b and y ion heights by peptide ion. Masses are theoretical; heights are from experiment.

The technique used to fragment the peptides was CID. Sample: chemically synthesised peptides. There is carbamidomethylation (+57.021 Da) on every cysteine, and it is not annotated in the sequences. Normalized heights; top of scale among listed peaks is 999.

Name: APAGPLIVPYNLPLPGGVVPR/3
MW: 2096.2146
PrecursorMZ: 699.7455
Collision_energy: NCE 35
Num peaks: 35
240.134 3 b3
264.169 2 y5++
272.172 44 y2
297.156 4 b4
341.206 396 y7++
371.240 40 y3
394.208 8 b5
397.748 10 y8++
446.274 465 y9++
470.309 14 y4
502.816 84 y10++
507.293 28 b6
527.330 69 y5
559.838 27 y11++
584.352 108 y6
620.377 134 b7
641.369 38 y12++
681.404 866 y7
689.896 45 y13++
719.445 182 b8
739.430 60 y14++
794.488 63 y8
816.498 9 b9
852.514 19 y16++
891.541 999 y9
929.551 16 y18++
979.561 40 b10
1004.625 14 y10
1013.596 3 y20++
1093.604 389 b11
1118.668 5 y11
1206.688 370 b12
1281.731 1 y12
1303.741 1 b13
1416.825 100 b14

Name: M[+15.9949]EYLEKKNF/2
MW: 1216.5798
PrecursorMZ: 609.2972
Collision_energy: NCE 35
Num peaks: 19
277.085 194 b2
280.129 159 y2
333.184 1 y5++
408.224 167 y3
440.149 494 b3
469.736 164 b7++
471.258 289 y7++
526.758 750 b8++
535.779 999 y8++
536.319 999 y4
553.233 105 b4
665.362 233 y5
682.275 208 b5
778.446 309 y6
810.370 61 b6
938.465 330 b7
941.509 420 y7
1052.508 13 b8
1070.552 34 y8

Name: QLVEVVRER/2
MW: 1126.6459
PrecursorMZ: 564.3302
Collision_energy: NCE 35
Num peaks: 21
175.119 464 y1
242.150 143 b2
280.169 8 y4++
304.162 232 y2
329.703 390 y5++
341.218 179 b3
394.225 118 y6++
443.759 552 y7++
460.263 118 y3
470.261 129 b4
477.274 81 b8++
500.301 178 y8++
559.331 49 y4
569.329 20 b5
658.399 427 y5
668.398 25 b6
787.442 312 y6
824.499 139 b7
886.510 320 y7
953.541 999 b8
999.595 19 y8

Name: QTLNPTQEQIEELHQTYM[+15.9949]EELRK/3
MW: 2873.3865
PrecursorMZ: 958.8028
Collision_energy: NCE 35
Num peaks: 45
303.214 15 y2
343.198 52 b3
411.213 36 y6++
416.298 82 y3
457.241 187 b4
492.745 44 y7++
543.268 30 y8++
545.341 77 y4
554.293 55 b5
607.298 97 y9++
655.341 68 b6
674.383 79 y5
675.827 160 y10++
732.369 184 y11++
783.400 40 b7
821.419 161 y6
831.410 188 b14++
861.412 415 y13++
895.439 688 b15++
912.442 156 b8
945.963 35 b16++
981.983 150 y15++
984.482 59 y7
1027.495 48 b17++
1040.501 69 b9
1046.504 646 y16++
1085.530 159 y8
1110.534 437 y17++
1153.585 106 b10
1161.057 135 y18++
1165.534 65 b19++
1213.588 113 y9
1266.605 999 y20++
1282.627 44 b11
1286.597 63 b21++
1350.647 82 y10
1364.648 40 b22++
1373.671 40 y22++
1411.670 25 b12
1463.731 21 y11
1524.754 34 b13
1592.774 8 y12
1661.813 11 b14
1721.816 6 y13
1834.900 11 y14

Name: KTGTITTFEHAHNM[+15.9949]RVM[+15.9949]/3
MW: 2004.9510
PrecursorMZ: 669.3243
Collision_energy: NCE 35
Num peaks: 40
211.115 2 y3++
230.150 17 b2
251.155 5 b5++
265.122 7 y2
287.171 56 b3
352.203 10 b7++
388.219 14 b4
410.184 34 y6++
421.223 32 y3
445.702 49 y7++
490.258 44 b9++
501.303 43 b5
514.232 162 y8++
558.788 63 b10++
568.258 74 y4
578.753 56 y9++
594.306 322 b11++
602.351 50 b6
652.287 278 y10++
682.301 61 y5
702.811 76 y11++
719.857 26 b13++
753.335 185 y12++
793.375 152 b14++
809.877 134 y13++
819.360 93 y6
850.467 17 b8
860.401 45 y14++
871.426 23 b15++
888.911 433 y15++
890.397 144 y7
920.960 141 b16++
939.435 999 y16++
979.509 68 b9
1027.456 42 y8
1116.568 24 b10
1156.499 16 y9
1187.605 25 b11
1303.567 2 y10
1404.615 3 y11

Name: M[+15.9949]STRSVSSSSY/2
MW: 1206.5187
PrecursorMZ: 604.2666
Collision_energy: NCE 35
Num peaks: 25
182.081 170 y1
235.075 53 b2
269.113 504 y2
290.131 3 b5++
336.122 17 b3
356.145 256 y3
383.182 83 b7++
426.698 152 b8++
443.177 287 y4
470.214 796 b9++
487.233 199 y9++
492.223 164 b4
513.730 971 b10++
530.209 519 y5
579.255 88 b5
629.278 53 y6
678.324 999 b6
716.310 82 y7
765.356 590 b7
852.388 672 b8
872.411 35 y8
939.420 771 b9
973.458 59 y9
1026.452 312 b10
1060.491 14 y10

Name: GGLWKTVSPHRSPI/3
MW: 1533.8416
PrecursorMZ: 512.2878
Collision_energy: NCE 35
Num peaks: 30
228.134 67 b3
229.155 152 y2
305.177 219 y5++
316.187 73 y3
322.182 19 b6++
353.703 999 y6++
397.219 322 y7++
414.214 237 b4
415.232 106 b8++
446.754 234 y8++
472.288 259 y4
497.277 723 y9++
532.288 41 b10++
542.309 44 b5
561.325 801 y10++
609.347 316 y5
610.338 179 b11++
643.356 97 b6
654.365 730 y11++
702.381 269 b13++
706.399 421 y6
710.907 145 y12++
739.417 20 y13++
742.425 129 b7
793.432 145 y7
829.457 228 b8
892.500 53 y8
926.509 38 b9
993.548 35 y9
1121.643 1 y10

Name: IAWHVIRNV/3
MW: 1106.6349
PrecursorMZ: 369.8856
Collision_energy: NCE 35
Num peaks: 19
118.086 1 y1
185.128 160 b2
232.129 5 y2
251.161 2 y4++
254.637 17 b4++
300.695 43 y5++
304.171 28 b5++
360.713 21 b6++
388.230 31 y3
438.764 1 b7++
462.264 921 y7++
495.785 11 b8++
497.783 999 y8++
501.314 91 y4
508.267 24 b4
600.383 61 y5
607.335 7 b5
737.442 5 y6
876.520 1 b7

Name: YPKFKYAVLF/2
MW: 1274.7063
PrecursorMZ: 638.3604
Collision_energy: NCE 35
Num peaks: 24
261.123 70 b2
279.170 172 y2
332.694 8 b5++
378.239 28 y3
389.218 50 b3
414.226 7 b6++
444.255 11 y7++
449.276 28 y4
449.745 28 b7++
499.279 302 b8++
508.302 473 y8++
536.287 38 b4
555.821 999 b9++
556.829 573 y9++
612.339 51 y5
664.382 58 b5
740.434 55 y6
827.445 28 b6
887.503 145 y7
898.482 70 b7
997.551 327 b8
1015.598 85 y8
1110.635 99 b9
1112.650 10 y9

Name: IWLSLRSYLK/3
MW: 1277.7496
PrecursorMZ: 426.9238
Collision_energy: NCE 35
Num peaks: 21
147.113 7 y1
260.197 3 y2
300.171 217 b2
333.700 1 y5++
385.240 6 b6++
390.242 10 y6++
413.255 13 b3
433.758 50 y7++
490.300 999 y8++
500.287 2 b4
510.287 9 b8++
510.292 9 y4
566.829 4 b9++
583.340 717 y9++
613.371 1 b5
666.393 1 y5
769.472 1 b6
779.477 1 y6
866.509 2 y7
979.594 1 y8
1019.567 6 b8

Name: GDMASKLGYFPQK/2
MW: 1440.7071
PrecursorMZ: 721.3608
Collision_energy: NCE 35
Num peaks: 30
275.171 15 y2
304.096 23 b3
352.176 6 b7++
370.192 12 y6++
372.224 298 y3
375.133 31 b4
380.687 10 b8++
462.165 74 b5
462.218 74 b9++
519.293 216 y4
534.298 49 y9++
569.816 117 y10++
584.279 9 b11++
590.260 403 b6
635.337 587 y11++
648.308 51 b12++
682.356 194 y5
692.850 780 y12++
703.344 999 b7
739.377 284 y6
760.366 64 b8
852.461 326 y7
923.429 173 b9
980.556 134 y8
1067.588 173 y9
1070.498 361 b10
1138.625 60 y10
1167.550 38 b11
1269.666 9 y11
1295.609 126 b12

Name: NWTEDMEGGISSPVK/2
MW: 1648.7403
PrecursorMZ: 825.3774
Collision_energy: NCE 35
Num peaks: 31
246.181 5 y2
301.130 301 b2
343.234 215 y3
344.205 53 y7++
402.177 84 b3
430.266 490 y4
437.237 19 y9++
517.298 707 y5
531.220 61 b4
560.271 13 y11++
624.792 21 y12++
630.382 105 y6
646.247 103 b5
675.316 67 y13++
687.404 198 y7
744.425 797 y8
768.356 175 y14++
777.287 159 b6
873.468 396 y9
906.330 222 b7
963.351 94 b8
1004.508 285 y10
1020.373 66 b9
1119.535 418 y11
1133.457 838 b10
1220.489 355 b11
1248.578 400 y12
1307.521 147 b12
1349.625 999 y13
1404.574 13 b13
1503.642 102 b14

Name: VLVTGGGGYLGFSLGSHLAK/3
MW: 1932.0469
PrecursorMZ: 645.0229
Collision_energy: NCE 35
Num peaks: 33
213.160 72 b2
218.150 2 y2
278.166 1 y5++
312.228 39 b3
331.234 2 y3
406.735 2 y8++
413.276 28 b4
468.293 2 y4
470.297 13 b5
480.269 2 y9++
527.319 4 b6
555.325 14 y5
565.322 2 y11++
584.340 6 b7
612.346 24 y6
675.364 11 y13++
703.875 10 y14++
725.430 4 y7
732.386 50 y15++
760.896 270 y16++
804.425 8 b9
811.420 556 y17++
812.462 100 y8
858.459 3 b18++
860.954 999 y18++
893.978 7 b19++
917.497 26 y19++
917.509 26 b10
959.531 2 y9
974.531 2 b11
1016.552 6 y10
1121.599 1 b12
1129.636 2 y11

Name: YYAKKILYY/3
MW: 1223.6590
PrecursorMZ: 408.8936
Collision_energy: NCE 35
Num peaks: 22
182.081 413 y1
263.637 2 b4++
327.134 272 b2
345.145 115 y2
350.207 1 y5++
384.226 24 b6++
398.171 29 b3
414.255 3 y6++
440.768 93 b7++
449.773 880 y7++
458.229 10 y3
522.300 358 b8++
526.266 6 b4
531.305 999 y8++
571.313 1 y4
654.361 4 b5
699.408 16 y5
767.445 13 b6
827.503 2 y6
880.529 45 b7
898.540 1 y7
1043.592 1 b8